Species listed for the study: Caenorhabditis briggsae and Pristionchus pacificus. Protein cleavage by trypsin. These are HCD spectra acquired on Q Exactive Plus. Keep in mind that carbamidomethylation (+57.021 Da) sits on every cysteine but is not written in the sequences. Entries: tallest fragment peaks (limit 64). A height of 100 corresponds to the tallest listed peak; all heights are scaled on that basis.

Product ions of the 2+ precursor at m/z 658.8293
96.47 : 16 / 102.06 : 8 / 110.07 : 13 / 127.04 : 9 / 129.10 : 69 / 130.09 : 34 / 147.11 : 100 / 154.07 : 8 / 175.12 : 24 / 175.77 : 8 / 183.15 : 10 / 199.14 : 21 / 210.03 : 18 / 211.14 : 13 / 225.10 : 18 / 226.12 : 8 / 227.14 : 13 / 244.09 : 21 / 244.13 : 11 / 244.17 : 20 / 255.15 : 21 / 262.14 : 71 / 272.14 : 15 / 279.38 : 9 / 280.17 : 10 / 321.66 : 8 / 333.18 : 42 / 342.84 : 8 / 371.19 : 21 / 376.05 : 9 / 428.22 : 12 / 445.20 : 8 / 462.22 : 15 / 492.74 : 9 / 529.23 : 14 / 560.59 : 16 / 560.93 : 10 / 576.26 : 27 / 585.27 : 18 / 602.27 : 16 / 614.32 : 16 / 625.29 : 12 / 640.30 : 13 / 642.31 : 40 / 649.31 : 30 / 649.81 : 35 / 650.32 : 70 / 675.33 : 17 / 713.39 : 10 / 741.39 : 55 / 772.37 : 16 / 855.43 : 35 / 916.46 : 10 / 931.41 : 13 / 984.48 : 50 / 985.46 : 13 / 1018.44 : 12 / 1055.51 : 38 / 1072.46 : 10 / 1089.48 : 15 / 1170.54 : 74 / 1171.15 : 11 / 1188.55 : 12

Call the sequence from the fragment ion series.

The 2+ precursor ion, m/z 658.8293, has neutral mass 1315.644 Da.

y ions: C-terminus first, starting mass water plus a proton (19.018):
y1 147.11: +128.09 = K
y2 262.14: +115.03 = D
y3 333.18: +71.04 = A
y4 462.22: +129.04 = E
y5 576.26: +114.04 = N
y6 675.33: +99.07 = V
y8 916.46: +241.13 = a gap that fits L/I + Q (order open)
How far from the last y ion to MH+? 400.19 = an unread stretch

Starting from a proton (1.007), the b series reads from the N-terminus:
b2 272.14: +271.13 = a gap that fits D + R (order open)
b4 529.23: +257.09 = a gap that fits C(+57.02) + P, or E + Q (order open)
b5 642.31: +113.08 = L/I
b6 741.39: +99.08 = V
b7 855.43: +114.04 = N
b8 984.48: +129.05 = E
b9 1055.51: +71.03 = A
b10 1170.54: +115.03 = D
The gap from the last b ion to the whole peptide (MH+, less water) is 128.10, which corresponds to K

From b 272.14, y 916.46 and the neutral mass: 129.06 = E
From b 529.23, y 916.46 and the neutral mass: 128.03 = Q

What the steps support is [271.13 Da]EQLVNEADK; they leave the rest open. I and L are not distinguished.

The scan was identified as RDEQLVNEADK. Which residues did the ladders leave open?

- RD: calculated 271.128, observed 271.13
Whole peptide: calculated 1315.637 Da, measured 1315.644.

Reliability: very high
Peak identities: 147.11 is y1+, 262.14 is y2+, 333.18 is y3+, 462.22 is y4+, 576.26 is y5+, 675.33 is y6+, 916.46 is y8+, 272.14 is b2+, 529.23 is b4+, 642.31 is b5+, 321.66 is b5++, 741.39 is b6+, 371.19 is b6++, 855.43 is b7+, 428.22 is b7++, 984.48 is b8+, 492.74 is b8++, 1055.51 is b9+, 1170.54 is b10+, 129.10 is y1-H2O+, 130.09 is y1-NH3+, 244.13 is y2-H2O+, 625.29 is b5-NH3+, 614.32 is a5+, 713.39 is a6+, 650.32 is precursor-NH3++, 244.09 is int NE, 102.06 is immonium E